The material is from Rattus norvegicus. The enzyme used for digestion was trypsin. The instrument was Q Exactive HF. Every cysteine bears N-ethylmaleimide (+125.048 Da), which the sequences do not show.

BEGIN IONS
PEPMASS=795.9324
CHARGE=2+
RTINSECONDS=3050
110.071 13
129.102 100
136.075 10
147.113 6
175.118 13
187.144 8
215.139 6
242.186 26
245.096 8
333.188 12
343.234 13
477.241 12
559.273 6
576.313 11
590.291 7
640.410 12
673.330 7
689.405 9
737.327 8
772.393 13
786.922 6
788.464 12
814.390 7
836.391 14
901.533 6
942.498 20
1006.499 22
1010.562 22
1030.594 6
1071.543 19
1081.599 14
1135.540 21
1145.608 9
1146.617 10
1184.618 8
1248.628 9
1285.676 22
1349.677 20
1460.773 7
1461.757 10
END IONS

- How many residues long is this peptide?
  It has 15 residues.

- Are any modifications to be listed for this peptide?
  Yes. On the peptide: oxidation on M9.

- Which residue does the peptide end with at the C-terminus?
  R = arginine.

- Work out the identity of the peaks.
  y1 (175.12), y3 (333.19), y6 (590.29), y7 (737.33), y8 (836.39), y10 (1006.50), y11 (1135.54), y12 (1248.63), y13 (1349.68), b2 (242.19), b3 (343.23), y7-CH4SO (673.33), y8-CH4SO (772.39), y10-CH4SO (942.50), y11-CH4SO (1071.54), y11-H2O++ (559.27), y13-CH4SO (1285.68), precursor-H2O++ (786.92)

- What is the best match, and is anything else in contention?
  {"LKTIEGIVM(+15.99)AADSAR": "99%"}

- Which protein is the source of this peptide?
  Sarcalumenin (Srl, F1LWG8), residues 574 to 588; it is shared, with other genes numbering 1.

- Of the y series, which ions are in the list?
  y1, y3, y6, y7, y8, y10, y11, y12 and y13.

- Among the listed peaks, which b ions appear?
  b2 and b3.

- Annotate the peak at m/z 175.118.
  m/z 175.118: y1, the last residue (R), charge 1+.